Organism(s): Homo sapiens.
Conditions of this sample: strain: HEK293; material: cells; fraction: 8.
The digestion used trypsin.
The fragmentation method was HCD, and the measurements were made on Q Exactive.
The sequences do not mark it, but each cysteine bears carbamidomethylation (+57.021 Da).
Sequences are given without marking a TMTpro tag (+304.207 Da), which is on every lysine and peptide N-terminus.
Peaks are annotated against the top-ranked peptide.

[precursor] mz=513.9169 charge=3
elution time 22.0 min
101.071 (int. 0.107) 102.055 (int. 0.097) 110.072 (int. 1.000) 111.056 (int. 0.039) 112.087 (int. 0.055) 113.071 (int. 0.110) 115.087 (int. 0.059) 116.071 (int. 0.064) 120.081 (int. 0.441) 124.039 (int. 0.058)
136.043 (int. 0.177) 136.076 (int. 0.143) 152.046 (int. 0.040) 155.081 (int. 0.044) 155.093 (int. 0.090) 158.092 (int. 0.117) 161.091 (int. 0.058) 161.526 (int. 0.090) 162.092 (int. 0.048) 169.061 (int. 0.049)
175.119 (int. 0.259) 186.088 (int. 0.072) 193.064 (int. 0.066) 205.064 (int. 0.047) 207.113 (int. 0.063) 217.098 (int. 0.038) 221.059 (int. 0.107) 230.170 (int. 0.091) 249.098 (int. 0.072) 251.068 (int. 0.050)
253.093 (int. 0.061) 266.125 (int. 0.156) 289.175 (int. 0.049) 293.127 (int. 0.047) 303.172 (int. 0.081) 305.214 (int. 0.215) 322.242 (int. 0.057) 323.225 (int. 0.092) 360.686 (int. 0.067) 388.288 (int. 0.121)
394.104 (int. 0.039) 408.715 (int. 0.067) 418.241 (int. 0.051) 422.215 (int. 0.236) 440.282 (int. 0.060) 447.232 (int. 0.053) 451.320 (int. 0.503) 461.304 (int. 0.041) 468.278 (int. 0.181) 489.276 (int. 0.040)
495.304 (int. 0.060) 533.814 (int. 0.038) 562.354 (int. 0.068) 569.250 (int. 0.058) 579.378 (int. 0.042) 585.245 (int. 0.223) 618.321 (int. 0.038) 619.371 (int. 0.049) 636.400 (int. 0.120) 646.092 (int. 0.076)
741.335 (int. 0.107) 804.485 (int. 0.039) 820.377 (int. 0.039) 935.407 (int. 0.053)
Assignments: {"y1 +R": 175.119, "y4 +TAA": 418.241, "y5 +A": 489.276, "y6 +E": 618.321, "y8 +SD": 820.377, "y9 +D": 935.407, "b1 +Y": 468.278, "b2++ +H": 303.172, "b3++ +D": 360.686, "y1-NH3": 158.092, "a1": 440.282, "imm. E": 102.055, "imm. H": 110.072, "imm. R-NH3": 112.087, "imm. Y": 136.076, "tag ion": 305.214}
Top candidate: YHDSDEATAAR, probability 0.99
Formula: C58[13C]7H99N17[15N]2O24 | Calculated mass: 1538.7286 Da | Explained intensity: 36% | Bonds covered: 7 of 10 | Species: Homo sapiens | Neutral mass: 1538.729 Da